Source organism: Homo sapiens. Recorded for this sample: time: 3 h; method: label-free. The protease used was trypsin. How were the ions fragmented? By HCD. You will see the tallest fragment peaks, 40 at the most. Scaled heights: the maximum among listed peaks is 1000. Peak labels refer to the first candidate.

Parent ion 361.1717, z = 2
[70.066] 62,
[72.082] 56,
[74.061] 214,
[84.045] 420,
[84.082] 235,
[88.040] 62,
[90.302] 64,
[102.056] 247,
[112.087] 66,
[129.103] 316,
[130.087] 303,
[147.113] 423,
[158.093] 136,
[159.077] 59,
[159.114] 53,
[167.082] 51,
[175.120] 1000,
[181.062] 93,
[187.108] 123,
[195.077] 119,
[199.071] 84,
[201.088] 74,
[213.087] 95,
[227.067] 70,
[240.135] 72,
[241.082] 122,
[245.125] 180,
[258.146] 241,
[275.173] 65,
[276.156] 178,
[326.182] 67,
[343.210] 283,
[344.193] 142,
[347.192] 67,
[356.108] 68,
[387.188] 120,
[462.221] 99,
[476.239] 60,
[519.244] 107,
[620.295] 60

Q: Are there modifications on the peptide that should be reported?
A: Negative.

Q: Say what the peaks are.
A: y1 +K at 147.113, y3 +GA at 275.173, y5 +DE at 519.244, y6 +T at 620.295, y1-H2O at 129.103, y1-NH3 at 130.087, y3-NH3 at 258.146, y4-NH3 at 387.188, a1 at 74.061, immonium E-H2O at 84.045, immonium K-NH3 at 84.082, immonium D at 88.040, immonium E at 102.056

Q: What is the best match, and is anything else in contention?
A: TTDEGAK (95%)

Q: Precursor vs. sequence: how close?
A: Calculated m/z: 361.1718; error: -0.2 ppm.

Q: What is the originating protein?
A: Peptidyl-prolyl cis-trans isomerase FKBP5 (FKBP5, Q13451), residues 2 to 8.